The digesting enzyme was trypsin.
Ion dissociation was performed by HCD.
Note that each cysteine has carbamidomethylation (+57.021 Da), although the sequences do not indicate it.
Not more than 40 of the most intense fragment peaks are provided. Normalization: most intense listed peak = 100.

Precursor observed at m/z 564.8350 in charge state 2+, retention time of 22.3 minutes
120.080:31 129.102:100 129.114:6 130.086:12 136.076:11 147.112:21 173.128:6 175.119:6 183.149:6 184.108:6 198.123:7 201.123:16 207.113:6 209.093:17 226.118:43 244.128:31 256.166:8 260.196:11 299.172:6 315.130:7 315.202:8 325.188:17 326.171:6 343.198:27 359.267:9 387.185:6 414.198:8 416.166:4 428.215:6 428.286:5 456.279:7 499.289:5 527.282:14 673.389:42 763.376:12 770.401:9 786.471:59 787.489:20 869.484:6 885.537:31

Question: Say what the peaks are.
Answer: 129.102 = y1-H2O; 130.086 = y1-NH3; 147.112 = y1; 226.118 = b2-H2O; 244.128 = b2; 260.196 = y2; 299.172 = internal IGQ; 315.130 = internal GQE; 315.202 = a3; 325.188 = b3-H2O; 326.171 = b3-NH3; 343.198 = b3; 359.267 = y3; 414.198 = internal GQEV; 428.215 = internal IGQE; 428.286 = a4; 456.279 = b4; 673.389 = y6; 770.401 = b7; 786.471 = y7; 885.537 = y8

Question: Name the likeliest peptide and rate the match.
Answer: DKVIGQEVIK
Probability: 0.99
Also possible: -

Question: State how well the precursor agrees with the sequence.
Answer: Error +0.4 ppm vs. calculated m/z 564.8348.

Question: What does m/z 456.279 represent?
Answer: That peak, m/z 456.279, is b4: the first 4 residues (DKVI), charge 1+.

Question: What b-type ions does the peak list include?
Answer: b2, b3, b4 and b7.

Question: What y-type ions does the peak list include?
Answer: y1, y2, y3, y6, y7 and y8.